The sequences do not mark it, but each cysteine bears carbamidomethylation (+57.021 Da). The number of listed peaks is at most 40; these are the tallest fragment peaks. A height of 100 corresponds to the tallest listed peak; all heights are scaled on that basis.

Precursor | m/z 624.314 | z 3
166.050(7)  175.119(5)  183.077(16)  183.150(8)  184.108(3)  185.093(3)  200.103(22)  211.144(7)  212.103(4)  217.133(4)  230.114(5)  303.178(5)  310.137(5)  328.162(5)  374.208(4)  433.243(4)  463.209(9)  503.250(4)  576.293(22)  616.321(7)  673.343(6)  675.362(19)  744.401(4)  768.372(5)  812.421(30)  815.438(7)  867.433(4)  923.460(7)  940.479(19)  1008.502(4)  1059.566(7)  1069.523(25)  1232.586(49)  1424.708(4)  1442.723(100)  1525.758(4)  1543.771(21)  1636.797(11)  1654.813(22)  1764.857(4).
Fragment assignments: 175.119: y1, 303.178: y3, 463.209: y4, 576.293: y5, 675.362: y6, 812.421: y7, 940.479: y8, 1069.523: y9, 1232.586: y10, 673.343: y11^2, 1442.723: y12, 1543.771: y13, 200.103: b2, 328.162: b3, 923.460: y8-NH3, 1424.708: y12-H2O, 1525.758: y13-H2O, 1654.813: y14-NH3, 183.077: b2-NH3, 183.150: internal PL-CO, 211.144: internal PL, 212.103: internal QT-H2O, 230.114: internal QT, 374.208: internal PLY, 503.250: internal PLYE, 768.372: internal PLYEQH
Proposed peptide: AQQTPLYEQHVLCGAR (prob. 0.99)
Modifications: only the fixed ones
Elemental formula: C80H127N25O25S
Theoretical neutral mass: 1869.9156 Da
Matched intensity: 85%
Bond coverage: 13 of 15
Precursor neutral mass: 1869.920 Da
Residues the ladder does not order: A1-Q2, G14-A15

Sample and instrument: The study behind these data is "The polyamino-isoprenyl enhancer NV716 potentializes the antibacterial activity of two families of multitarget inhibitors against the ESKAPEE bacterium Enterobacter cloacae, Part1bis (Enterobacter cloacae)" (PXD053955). Sample source (organism): Enterobacter cloacae. The sample: strain: ATCC 23355; material: cell lysate; extract: streptavidin enrichment of click-labelled proteins. Digestion: trypsin. Instrument | Q Exactive Plus. Note that fragments of known charge are reported as if singly charged.